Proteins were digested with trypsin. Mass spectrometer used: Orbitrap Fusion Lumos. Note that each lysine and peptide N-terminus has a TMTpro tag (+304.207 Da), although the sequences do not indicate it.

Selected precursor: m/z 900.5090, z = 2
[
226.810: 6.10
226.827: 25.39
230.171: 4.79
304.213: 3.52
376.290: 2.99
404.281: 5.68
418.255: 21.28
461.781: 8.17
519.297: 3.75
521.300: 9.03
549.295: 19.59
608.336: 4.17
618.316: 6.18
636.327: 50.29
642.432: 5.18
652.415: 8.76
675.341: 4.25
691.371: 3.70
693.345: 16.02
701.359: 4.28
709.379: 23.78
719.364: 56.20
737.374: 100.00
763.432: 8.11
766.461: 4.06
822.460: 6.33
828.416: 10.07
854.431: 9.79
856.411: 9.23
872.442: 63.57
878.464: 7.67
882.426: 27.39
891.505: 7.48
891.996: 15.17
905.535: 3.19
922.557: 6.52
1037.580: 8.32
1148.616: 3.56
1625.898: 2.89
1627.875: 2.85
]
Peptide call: VMIDN[Deamidated]NRPPAVLR
Estimated confidence: fair
Precursor neutral mass: 1799.003 Da
Peak assignments:
ion	m/z
a1	376.290
b1	404.281
y8++	461.781
y9++	519.297
y6	652.415
b4	763.432
b5	878.464
precursor-H2O++	891.505
precursor-NH3++	891.996
y8-NH3	905.535
y8	922.557
y9	1037.580
b7	1148.616
b12	1625.898